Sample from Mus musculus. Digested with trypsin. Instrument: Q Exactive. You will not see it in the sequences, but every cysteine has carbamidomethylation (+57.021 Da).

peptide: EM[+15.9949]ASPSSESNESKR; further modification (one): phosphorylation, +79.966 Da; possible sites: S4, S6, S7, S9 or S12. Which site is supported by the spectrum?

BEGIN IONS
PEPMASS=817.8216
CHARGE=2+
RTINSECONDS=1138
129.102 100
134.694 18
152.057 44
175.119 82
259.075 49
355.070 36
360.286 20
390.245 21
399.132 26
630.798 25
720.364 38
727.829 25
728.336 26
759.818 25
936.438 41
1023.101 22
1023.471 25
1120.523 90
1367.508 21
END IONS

The position is S4, as in EM[+15.9949]AS[+79.9663]PSSESNESKR. The modification must be on S4, not on S6, to fit y9 at 1023.471 and y10 at 1120.523. For y8 at 936.438, y9 at 1023.471 and y10 at 1120.523, S4 gives a match and placement on S7 gives none. A fit to y6 at 720.364, y8 at 936.438 and y10 at 1120.523 is obtained with S4 and not with S9.

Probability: 0.99
Explained peaks: 1120.523 y10 | 175.119 y1 | 259.075 b2-H2O | 936.438 y8 | 720.364 y6 | 630.798 y12-H3PO4²⁺ | 1023.471 y9 | 390.245 y3